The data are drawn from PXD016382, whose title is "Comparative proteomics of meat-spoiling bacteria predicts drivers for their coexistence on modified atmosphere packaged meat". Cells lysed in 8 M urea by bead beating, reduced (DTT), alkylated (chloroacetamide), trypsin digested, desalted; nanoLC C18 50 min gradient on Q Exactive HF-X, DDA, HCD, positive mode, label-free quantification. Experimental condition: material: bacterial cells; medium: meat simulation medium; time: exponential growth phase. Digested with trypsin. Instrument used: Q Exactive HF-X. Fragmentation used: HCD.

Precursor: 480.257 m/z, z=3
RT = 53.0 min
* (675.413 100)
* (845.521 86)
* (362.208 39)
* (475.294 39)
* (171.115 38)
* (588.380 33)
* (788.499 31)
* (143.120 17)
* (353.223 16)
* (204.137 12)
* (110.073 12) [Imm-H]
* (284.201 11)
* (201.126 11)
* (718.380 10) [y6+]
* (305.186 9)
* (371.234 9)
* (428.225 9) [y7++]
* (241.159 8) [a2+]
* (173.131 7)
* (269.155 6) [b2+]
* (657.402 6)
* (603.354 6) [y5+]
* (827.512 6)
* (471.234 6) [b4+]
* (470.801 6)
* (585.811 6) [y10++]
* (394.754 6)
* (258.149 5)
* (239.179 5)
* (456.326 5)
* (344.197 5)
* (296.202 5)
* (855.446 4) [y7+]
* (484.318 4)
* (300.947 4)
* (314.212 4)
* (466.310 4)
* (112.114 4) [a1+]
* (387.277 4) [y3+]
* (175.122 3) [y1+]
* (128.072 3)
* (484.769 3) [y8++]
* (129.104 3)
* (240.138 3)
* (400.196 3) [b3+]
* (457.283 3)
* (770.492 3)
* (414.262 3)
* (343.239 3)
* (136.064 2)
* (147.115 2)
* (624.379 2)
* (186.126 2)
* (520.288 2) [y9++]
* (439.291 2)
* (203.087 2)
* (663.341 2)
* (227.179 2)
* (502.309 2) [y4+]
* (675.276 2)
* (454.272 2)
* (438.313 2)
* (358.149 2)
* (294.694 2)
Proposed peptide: (+26.02)-IEMALHDTDVLR
Estimated probability: 0.30
Observed mass: 1437.749 Da